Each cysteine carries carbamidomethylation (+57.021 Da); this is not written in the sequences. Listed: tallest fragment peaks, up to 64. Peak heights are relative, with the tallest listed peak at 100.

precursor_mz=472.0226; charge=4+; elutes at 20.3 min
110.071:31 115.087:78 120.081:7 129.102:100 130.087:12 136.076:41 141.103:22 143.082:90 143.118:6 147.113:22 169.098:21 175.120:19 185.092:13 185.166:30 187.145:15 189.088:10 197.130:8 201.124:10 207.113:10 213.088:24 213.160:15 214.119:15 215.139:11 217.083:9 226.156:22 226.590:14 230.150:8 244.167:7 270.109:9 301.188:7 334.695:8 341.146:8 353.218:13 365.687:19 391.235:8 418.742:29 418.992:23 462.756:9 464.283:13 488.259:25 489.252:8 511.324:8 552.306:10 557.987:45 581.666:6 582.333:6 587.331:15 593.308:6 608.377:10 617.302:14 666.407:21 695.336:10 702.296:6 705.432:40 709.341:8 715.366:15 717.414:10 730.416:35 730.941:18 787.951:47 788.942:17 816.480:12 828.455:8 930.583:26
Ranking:
* AAAPDGATATKPKPPPIGPK (0.99)
Mods: none; Theoretical neutral mass: 1884.0469 Da; Intensity explained: 51%; Cleavages seen: 11 of 19; Precursor neutral mass: 1884.061 Da; Specificity: one end was not made by the enzyme; Residues the ladder does not order: D5-A7, T8-K11, P12-K13, P16-I17
Fragment assignments: y1 +K 147.113; y2 +P 244.167; y3 +G 301.188; y5 +PI 511.324; y6 +P 608.377; y7 +P 705.432; y7(2+) 353.218; y9 +PK 930.583; y13(2+) 666.407; y16(2+) +DGA 787.951; y17(3+) +P 557.987; y17(4+) 418.742; y18(3+) +A 581.666; b2 +AA 143.082; b3 +A 214.119; y1-H2O 129.102; y1-NH3 130.087; y2-H2O 226.156; a2 115.087; int(PDG) 270.109; int(APDG) 341.146; y17(4+) isotope 418.992

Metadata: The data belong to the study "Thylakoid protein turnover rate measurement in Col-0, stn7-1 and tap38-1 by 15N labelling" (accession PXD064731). Sampled organism(s): Arabidopsis thaliana. Recorded for this sample: strain: Col-0; genotype: wild type; treatment: 15N metabolic labelling. The enzyme used for digestion was trypsin. MS/MS on Orbitrap Exploris 240, fragmentation by HCD.